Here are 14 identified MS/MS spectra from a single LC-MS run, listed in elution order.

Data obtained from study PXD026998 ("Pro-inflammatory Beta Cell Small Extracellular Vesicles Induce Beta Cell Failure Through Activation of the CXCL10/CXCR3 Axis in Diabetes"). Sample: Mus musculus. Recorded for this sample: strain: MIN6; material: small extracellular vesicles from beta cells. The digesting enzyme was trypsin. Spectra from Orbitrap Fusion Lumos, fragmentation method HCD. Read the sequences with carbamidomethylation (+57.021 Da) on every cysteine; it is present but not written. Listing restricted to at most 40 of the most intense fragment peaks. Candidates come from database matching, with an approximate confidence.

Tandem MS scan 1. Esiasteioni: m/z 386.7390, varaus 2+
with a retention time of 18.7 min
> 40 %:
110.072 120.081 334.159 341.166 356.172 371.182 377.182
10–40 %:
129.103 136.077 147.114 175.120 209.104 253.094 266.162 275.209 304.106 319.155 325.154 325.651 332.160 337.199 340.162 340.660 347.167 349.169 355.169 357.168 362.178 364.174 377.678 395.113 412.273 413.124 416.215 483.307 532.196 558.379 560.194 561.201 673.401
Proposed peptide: VDAAIRK [0.90]
Fragment matches: 147.114 = y1; 558.379 = y5; 673.401 = y6; 337.199 = y6(2+); 129.103 = y1-18

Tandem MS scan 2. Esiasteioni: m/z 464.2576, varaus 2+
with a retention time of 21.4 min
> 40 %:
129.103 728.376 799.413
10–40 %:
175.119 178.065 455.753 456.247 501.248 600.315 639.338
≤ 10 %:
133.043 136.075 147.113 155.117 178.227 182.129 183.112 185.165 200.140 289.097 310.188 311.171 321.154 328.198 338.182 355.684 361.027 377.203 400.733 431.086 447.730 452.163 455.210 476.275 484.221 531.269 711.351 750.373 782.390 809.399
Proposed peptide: KAQVYYR [0.99]
Fragment matches: 175.119 = y1; 338.182 = y2; 501.248 = y3; 600.315 = y4; 728.376 = y5; 799.413 = y6; 200.140 = b2; 328.198 = b3; 377.203 = b6(2+); 321.154 = y2-17; 484.221 = y3-17; 711.351 = y5-17; 782.390 = y6-17; 182.129 = b2-18; 183.112 = b2-17; 310.188 = b3-18; 311.171 = b3-17; 136.075 = imm Y

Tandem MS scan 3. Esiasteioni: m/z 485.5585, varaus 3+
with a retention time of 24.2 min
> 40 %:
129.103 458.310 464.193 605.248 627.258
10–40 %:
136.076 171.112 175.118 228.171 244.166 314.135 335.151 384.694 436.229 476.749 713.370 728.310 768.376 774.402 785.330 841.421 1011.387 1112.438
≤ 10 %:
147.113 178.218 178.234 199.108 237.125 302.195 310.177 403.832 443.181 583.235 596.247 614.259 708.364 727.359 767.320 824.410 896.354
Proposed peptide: VKPTDEGTYECR [0.99]
Fragment matches: 175.118 = y1; 335.151 = y2; 464.193 = y3; 627.258 = y4; 314.135 = y4(2+); 728.310 = y5; 785.330 = y6; 614.259 = y10(2+); 228.171 = b2; 727.359 = b7; 767.320 = y6-18; 896.354 = y7-18; 1011.387 = y8-18; 1112.438 = y9-18; 605.248 = y10-18(2+); 171.112 = PT-28 internal; 199.108 = PT internal; 443.181 = PTDE internal; 136.076 = imm Y

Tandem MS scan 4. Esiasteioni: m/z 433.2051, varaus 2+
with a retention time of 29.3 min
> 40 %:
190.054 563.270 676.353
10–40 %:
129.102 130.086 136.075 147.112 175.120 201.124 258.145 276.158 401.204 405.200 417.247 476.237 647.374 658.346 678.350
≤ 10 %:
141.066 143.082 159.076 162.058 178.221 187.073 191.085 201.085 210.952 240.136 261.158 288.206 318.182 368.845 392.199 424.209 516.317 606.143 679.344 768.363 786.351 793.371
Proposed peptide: (ac)-M(ox)LSAEEK [0.99]
Fragment matches: 147.112 = y1; 276.158 = y2; 405.200 = y3; 476.237 = y4; 563.270 = y5; 676.353 = y6; 190.054 = b1; 129.102 = y1-18; 130.086 = y1-17; 258.145 = y2-18; 658.346 = y6-18; 162.058 = a1; 401.204 = precursor-64(2+); 141.066 = SA-18 internal; 159.076 = SA internal; 201.124 = LS internal

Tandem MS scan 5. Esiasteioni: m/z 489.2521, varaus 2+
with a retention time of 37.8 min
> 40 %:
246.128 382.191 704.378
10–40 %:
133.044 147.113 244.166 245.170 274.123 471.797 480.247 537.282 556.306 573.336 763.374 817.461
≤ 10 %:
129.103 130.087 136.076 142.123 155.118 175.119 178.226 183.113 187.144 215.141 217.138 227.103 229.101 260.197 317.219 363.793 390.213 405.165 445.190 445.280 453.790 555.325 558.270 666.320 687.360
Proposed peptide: CLMQQGIK [0.99]
Fragment matches: 147.113 = y1; 260.197 = y2; 317.219 = y3; 445.280 = y4; 573.336 = y5; 704.378 = y6; 817.461 = y7; 274.123 = b2; 405.165 = b3; 129.103 = y1-18; 130.087 = y1-17; 556.306 = y5-17; 687.360 = y6-17; 133.044 = a1; 246.128 = a2; 480.247 = precursor-18(2+); 445.190 = MQQG internal

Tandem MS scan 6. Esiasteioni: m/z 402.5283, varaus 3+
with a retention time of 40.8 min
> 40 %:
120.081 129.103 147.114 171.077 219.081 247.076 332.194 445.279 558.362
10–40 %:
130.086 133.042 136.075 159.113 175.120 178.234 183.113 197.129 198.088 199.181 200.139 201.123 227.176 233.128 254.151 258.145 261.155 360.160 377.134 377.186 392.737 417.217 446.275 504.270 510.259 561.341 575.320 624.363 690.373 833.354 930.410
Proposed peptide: FKPYCSFEK [0.99]
Fragment matches: 147.114 = y1; 510.259 = y4; 833.354 = y6; 930.410 = b7; 129.103 = y1-18; 130.086 = y1-17; 258.145 = y2-18; 120.081 = imm F; 133.042 = imm C(cam); 136.075 = imm Y
Likely interfering peptide: DMLLANK [z=2] - 247.076 = b2; 261.155 = y2; 332.194 = y3; 360.160 = b3; 445.279 = y4; 558.362 = y5

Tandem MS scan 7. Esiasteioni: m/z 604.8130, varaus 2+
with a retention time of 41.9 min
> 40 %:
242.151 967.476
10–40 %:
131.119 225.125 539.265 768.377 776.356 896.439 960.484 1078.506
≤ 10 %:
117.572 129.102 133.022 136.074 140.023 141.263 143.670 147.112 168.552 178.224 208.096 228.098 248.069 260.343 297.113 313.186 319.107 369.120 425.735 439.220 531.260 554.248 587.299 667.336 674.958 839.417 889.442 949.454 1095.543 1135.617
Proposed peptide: LQAGATLDYEK [0.99]
Fragment matches: 147.112 = y1; 439.220 = y3; 554.248 = y4; 667.336 = y5; 768.377 = y6; 839.417 = y7; 896.439 = y8; 967.476 = y9; 1095.543 = y10; 242.151 = b2; 313.186 = b3; 129.102 = y1-18; 1078.506 = y10-17; 539.265 = y10-18(2+); 225.125 = b2-17; 136.074 = imm Y

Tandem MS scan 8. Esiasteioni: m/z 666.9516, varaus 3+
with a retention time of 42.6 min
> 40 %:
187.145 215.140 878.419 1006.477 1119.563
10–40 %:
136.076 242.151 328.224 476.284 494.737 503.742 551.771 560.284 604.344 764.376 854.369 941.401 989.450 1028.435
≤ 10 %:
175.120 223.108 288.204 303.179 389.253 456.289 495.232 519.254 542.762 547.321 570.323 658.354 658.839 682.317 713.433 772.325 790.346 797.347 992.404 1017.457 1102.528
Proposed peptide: CSSTLATSYSSGDYTDQR [0.90]
Fragment matches: 175.120 = y1; 303.179 = y2; 519.254 = y4; 682.317 = y5; 797.347 = y6; 854.369 = y7; 941.401 = y8; 1028.435 = y9; 790.346 = b8-18; 136.076 = imm Y
Likely interfering peptide: TLIQNCGASTIR [z=2] - 215.140 = b2; 288.204 = y2; 328.224 = b3; 389.253 = y3; 476.284 = y4; 547.321 = y5; 570.323 = b5; 604.344 = y6; 764.376 = y7; 878.419 = y8; 1006.477 = y9; 1119.563 = y10

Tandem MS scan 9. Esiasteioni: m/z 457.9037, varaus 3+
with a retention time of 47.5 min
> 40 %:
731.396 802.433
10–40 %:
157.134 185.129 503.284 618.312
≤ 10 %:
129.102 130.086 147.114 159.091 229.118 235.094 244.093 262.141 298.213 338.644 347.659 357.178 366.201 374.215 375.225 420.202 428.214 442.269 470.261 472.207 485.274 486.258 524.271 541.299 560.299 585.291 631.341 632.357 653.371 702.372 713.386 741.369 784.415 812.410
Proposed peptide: QFHSVAAAWQAR [0.90]
Fragment matches: 374.215 = y3; 560.299 = y4; 631.341 = y5; 702.372 = y6; 741.369 = b7; 812.410 = b8; 784.415 = a8; 159.091 = imm W
Likely interfering peptide: LAIDQIDK [z=2] - 147.114 = y1; 185.129 = b2; 262.141 = y2; 298.213 = b3; 375.225 = y3; 503.284 = y4; 541.299 = b5; 618.312 = y5; 731.396 = y6; 802.433 = y7

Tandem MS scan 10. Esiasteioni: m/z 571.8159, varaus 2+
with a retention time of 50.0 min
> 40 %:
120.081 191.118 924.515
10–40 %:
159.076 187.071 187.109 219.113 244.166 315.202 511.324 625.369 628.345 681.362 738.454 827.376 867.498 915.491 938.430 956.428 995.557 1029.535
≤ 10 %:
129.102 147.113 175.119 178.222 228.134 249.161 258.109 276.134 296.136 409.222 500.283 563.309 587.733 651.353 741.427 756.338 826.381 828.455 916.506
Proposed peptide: INSSLQLPDR [0.90]
Fragment matches: 175.119 = y1; 500.283 = y4; 628.345 = y5; 741.427 = y6; 828.455 = y7; 915.491 = y8; 1029.535 = y9; 228.134 = b2

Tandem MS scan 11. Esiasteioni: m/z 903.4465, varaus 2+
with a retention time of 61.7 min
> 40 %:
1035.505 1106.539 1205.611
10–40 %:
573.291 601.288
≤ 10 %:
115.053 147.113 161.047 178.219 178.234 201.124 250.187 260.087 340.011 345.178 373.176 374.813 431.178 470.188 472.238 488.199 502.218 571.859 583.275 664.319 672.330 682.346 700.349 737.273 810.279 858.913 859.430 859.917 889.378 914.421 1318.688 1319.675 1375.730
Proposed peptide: EVSDGIVAPGYEEEALK [0.90]
Fragment matches: 147.113 = y1; 1035.505 = y9; 1106.539 = y10; 1205.611 = y11; 1318.688 = y12; 1375.730 = y13; 431.178 = b4; 488.199 = b5; 601.288 = b6; 700.349 = b7; 470.188 = b5-18; 583.275 = b6-18; 682.346 = b7-18; 201.124 = a2; 573.291 = a6; 260.087 = SDG internal

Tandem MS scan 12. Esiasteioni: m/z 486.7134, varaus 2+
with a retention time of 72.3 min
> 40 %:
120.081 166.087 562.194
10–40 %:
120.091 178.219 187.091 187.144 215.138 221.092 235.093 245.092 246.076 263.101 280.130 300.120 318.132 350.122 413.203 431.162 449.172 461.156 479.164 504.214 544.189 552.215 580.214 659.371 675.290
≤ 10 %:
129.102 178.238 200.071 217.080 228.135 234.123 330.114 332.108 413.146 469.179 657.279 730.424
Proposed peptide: MMSETLNF [0.98]
Fragment matches: 166.087 = y1; 280.130 = y2; 350.122 = b3; 479.164 = b4; 580.214 = b5; 263.101 = y2-17; 332.108 = b3-18; 461.156 = b4-18; 675.290 = b6-18; 235.093 = a2; 552.215 = a5; 187.144 = TL-28 internal; 215.138 = TL internal; 228.135 = LN internal; 300.120 = SET-18 internal; 318.132 = SET internal; 449.172 = MSET internal; 120.081 = imm F

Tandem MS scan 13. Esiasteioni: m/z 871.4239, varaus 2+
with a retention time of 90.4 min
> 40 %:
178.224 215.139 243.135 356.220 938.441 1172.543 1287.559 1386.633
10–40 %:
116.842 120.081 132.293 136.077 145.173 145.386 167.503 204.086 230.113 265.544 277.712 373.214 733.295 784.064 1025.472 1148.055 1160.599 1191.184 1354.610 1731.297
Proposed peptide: IELVDFSWNTFADGK [0.90]
Fragment matches: 938.441 = y8; 1025.472 = y9; 1172.543 = y10; 1287.559 = y11; 1386.633 = y12; 243.135 = b2; 356.220 = b3; 215.139 = a2; 120.081 = imm F

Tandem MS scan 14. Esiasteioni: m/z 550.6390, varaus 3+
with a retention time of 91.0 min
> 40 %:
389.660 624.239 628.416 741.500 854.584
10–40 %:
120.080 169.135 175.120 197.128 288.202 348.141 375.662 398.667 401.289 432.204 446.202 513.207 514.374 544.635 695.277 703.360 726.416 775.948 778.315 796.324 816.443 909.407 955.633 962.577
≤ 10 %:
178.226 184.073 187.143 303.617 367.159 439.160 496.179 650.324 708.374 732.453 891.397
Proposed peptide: HDADGQATLLNLLLR [0.99]
Fragment matches: 175.120 = y1; 288.202 = y2; 401.289 = y3; 514.374 = y4; 628.416 = y5; 741.500 = y6; 854.584 = y7; 955.633 = y8; 439.160 = b4; 496.179 = b5; 624.239 = b6; 695.277 = b7; 348.141 = b7(2+); 796.324 = b8; 398.667 = b8(2+); 909.407 = b9; 303.617 = b6-18(2+); 778.315 = b8-18; 389.660 = b8-18(2+); 891.397 = b9-18; 446.202 = b9-18(2+); 544.635 = precursor-18(3+)